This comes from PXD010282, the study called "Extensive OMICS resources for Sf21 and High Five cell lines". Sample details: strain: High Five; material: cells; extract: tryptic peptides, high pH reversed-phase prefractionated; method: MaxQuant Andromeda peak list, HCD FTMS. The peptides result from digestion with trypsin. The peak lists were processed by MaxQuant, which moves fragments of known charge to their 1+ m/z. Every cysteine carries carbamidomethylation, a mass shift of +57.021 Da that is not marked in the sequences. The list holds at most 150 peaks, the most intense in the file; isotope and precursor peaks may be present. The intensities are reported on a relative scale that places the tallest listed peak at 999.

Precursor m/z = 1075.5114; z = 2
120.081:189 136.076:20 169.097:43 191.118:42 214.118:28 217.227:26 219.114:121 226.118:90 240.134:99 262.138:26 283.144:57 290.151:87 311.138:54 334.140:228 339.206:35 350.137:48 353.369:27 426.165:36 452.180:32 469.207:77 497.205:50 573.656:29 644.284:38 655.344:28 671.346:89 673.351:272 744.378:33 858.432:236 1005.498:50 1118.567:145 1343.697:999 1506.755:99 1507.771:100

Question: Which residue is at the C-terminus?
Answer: The residue is lysine (K).

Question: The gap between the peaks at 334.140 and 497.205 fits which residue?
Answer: A residue mass of 163.063, that of tyrosine (Y), matches the observed gap of 163.065.

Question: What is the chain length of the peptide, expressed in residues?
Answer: Peptide length = 19 residues.

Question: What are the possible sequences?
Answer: FADYFYPQLFGGAPADKDK (confident)

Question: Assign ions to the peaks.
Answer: 262.138 y2, 673.351 y6, 744.378 y7, 858.432 y9, 1005.498 y10, 1118.567 y11, 1343.697 y13, 1506.755 y14, 219.114 b2, 334.140 b3, 497.205 b4, 644.284 b5, 655.344 y6-H2O, 191.118 a2, 469.207 a4, 169.097 int AP, 226.118 int PQ, 240.134 int APA, 283.144 int YF-CO, 311.138 int YF, 339.206 int PQL, 350.137 int ADY, 426.165 int DYF, 120.081 imm F, 136.076 imm Y, 1507.771 y14 iso1

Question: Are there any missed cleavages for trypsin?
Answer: Yes, 1; the enzyme did not cut after K17.

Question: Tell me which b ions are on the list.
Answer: b2, b3, b4 and b5.